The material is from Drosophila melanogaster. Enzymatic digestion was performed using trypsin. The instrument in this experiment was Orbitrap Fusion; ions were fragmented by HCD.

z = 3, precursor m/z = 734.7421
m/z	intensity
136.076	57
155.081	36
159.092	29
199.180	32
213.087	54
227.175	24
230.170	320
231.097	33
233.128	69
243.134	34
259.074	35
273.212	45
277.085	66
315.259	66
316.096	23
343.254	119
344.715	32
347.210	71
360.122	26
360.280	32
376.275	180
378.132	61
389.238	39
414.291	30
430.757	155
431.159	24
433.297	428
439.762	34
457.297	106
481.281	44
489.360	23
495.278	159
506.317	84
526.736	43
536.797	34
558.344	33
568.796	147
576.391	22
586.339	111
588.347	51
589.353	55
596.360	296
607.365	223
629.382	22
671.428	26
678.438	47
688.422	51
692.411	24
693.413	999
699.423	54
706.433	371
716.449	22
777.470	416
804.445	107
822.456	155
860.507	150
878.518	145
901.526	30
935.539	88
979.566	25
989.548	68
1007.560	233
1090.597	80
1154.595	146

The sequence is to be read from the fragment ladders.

With a charge of 3+, the precursor at m/z 734.7421 amounts to 2201.204 Da as a neutral molecule.

y ions in order from the C-terminus, measured from water plus a proton (19.018):
y1 376.275: +357.257 = K(+229.16)
y2 433.297: +57.022 = G
y3 596.360: +163.063 = Y
y4 693.413: +97.053 = P
y5 822.456: +129.043 = E
y6 935.539: +113.083 = L/I
The whole peptide (MH+) lies 1266.67 above the last y ion, matching an open gap

The b-ion series, read from the N-terminus, with a start of 1.007 (one proton):
b1 343.254: +342.247 = L/I with the terminal +229.16
b2 506.317: +163.063 = Y
b3 607.365: +101.048 = T
b4 706.433: +99.068 = V
b5 777.470: +71.037 = A
b6 878.518: +101.048 = T
b7 1007.560: +129.042 = E
b8 1154.595: +147.035 = M(+15.99)

Given the precursor mass, the b ion at 1154.595 and the y ion at 935.539 break bonds that are 113.09 apart: L/I

The peptide matched here is (tmt)-LYTVATEM(ox)ILEPYGK(tmt); its mass is calculated as 2201.206 Da. Telling L from I takes more than these masses.

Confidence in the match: 99%
Annotation: {"136.08": "imm. Y", "199.18": "int IL-CO", "213.09": "int TE-H2O", "227.18": "int IL", "230.17": "tag ion", "231.10": "int TE", "243.13": "int LE", "259.07": "int EM(ox)-H2O", "277.09": "int EM(ox)", "315.26": "a1", "343.25": "b1", "347.21": "y4++", "360.12": "int TEM(ox)-H2O", "376.28": "y1", "378.13": "int TEM(ox)", "433.30": "y2", "506.32": "b2", "589.35": "b3-H2O", "596.36": "y3", "607.37": "b3", "678.44": "a4", "688.42": "b4-H2O", "693.41": "y4", "706.43": "b4", "777.47": "b5", "804.45": "y5-H2O", "822.46": "y5", "860.51": "b6-H2O", "878.52": "b6", "935.54": "y6", "979.57": "a7", "989.55": "b7-H2O", "1007.56": "b7", "1090.60": "b8-CH4SO", "1154.60": "b8"}